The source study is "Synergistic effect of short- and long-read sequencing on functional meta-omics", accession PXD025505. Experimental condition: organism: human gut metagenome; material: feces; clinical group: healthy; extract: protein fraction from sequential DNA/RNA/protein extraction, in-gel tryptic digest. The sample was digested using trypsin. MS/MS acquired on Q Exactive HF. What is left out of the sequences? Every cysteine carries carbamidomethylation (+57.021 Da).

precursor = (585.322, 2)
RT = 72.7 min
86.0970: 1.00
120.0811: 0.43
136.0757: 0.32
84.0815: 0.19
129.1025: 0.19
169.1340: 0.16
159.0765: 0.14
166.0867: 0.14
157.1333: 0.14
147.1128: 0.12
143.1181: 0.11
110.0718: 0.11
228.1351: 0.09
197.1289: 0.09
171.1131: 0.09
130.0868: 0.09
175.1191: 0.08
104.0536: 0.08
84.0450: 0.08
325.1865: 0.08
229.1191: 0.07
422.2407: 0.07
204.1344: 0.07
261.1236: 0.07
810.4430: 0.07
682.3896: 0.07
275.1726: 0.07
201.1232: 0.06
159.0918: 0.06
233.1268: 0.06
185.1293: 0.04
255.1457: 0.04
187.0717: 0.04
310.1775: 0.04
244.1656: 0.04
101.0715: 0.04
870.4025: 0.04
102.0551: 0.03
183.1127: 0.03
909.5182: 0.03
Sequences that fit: {"YPVQFLFAGK": "favoured", "YPVQFIFAGK": "outside chance"}
Leucine and isoleucine cannot be told apart here.
Fragment ions (first sequence):
y1	147.1128
y2	204.1344
y3	275.1726
y4	422.2407
y6	682.3896
y7	810.4430
y8	909.5182
b2	261.1236
y1-H2O	129.1025
y1-NH3	130.0868
a2	233.1268
int PV-CO	169.1340
int PV	197.1289
int VQ	228.1351
int PVQ	325.1865
immonium Q-NH3	84.0450
immonium K-NH3	84.0815
immonium L/I	86.0970
immonium Q	101.0715
immonium F	120.0811
immonium Y	136.0757